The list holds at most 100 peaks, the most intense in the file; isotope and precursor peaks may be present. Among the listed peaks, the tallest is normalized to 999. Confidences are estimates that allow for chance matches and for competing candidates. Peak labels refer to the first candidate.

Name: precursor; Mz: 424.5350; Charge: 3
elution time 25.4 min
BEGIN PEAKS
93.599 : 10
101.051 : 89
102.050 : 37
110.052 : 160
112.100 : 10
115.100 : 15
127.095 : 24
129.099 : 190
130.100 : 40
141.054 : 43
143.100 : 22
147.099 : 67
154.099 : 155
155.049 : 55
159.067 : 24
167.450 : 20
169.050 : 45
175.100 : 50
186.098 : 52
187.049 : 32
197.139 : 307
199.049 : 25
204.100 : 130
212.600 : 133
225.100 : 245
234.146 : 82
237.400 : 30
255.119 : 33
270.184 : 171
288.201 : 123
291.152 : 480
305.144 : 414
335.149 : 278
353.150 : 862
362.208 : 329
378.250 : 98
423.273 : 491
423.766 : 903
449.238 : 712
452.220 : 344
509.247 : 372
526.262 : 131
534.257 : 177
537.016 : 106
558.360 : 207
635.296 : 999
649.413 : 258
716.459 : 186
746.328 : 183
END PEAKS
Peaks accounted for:
635.296  y7
353.150  b3
449.238  y5
509.247  b5
452.220  b4
362.208  y4
335.149  b3-H2O
225.100  b2
129.099  y1-H2O
746.328  y8-NH3
234.146  y2
130.100  y1-H2O iso1
255.119  b5++
Ranked matches:
  HSQVGQGESAGSK	almost certain, 99%
PTMs: none
Molecular formula: C50H82N18O21
Calculated mass: 1270.5902 Da
Error: -5.5 ppm
Share of listed intensity explained: 47%
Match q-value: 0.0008
Protein: Filaggrin (FLG, P20930)
Organism: Homo sapiens

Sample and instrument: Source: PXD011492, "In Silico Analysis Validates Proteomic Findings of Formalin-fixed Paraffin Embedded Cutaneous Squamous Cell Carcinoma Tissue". Material from Homo sapiens was analysed. The protease used was trypsin. Mass spectrometer: LTQ Orbitrap.